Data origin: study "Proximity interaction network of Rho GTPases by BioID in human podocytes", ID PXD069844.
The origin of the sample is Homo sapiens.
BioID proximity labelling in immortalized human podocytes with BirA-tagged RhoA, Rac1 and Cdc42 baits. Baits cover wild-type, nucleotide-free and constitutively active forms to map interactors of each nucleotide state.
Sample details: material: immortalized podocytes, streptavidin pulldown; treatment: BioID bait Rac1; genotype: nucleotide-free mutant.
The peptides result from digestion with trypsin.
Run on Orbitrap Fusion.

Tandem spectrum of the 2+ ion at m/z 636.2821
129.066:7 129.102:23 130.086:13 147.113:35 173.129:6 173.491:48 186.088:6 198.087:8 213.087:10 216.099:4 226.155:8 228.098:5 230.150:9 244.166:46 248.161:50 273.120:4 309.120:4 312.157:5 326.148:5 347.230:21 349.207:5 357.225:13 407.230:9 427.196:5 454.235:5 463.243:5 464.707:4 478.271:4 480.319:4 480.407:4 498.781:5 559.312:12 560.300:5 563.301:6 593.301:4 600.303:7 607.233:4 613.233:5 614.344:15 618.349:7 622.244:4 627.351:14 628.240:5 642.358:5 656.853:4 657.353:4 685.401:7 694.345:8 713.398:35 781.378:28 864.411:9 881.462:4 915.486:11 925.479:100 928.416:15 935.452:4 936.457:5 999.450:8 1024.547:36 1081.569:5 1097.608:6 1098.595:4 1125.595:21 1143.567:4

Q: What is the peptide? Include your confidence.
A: {"GAGSAM(ox)STDAYPK": "firm, 99%"}

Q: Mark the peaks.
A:
mz,ion
147.113,y1
244.166,y2
407.230,y3
478.271,y4
593.301,y5
694.345,y6
781.378,y7
928.416,y8
464.707,y8++
999.450,y9
129.066,b2
186.088,b3
273.120,b4
129.102,y1-H2O
130.086,y1-NH3
226.155,y2-H2O
864.411,y8-CH4SO
935.452,y9-CH4SO
326.148,b5-H2O
427.196,b6-CH4SO
198.087,internal AGS-H2O
216.099,internal AGS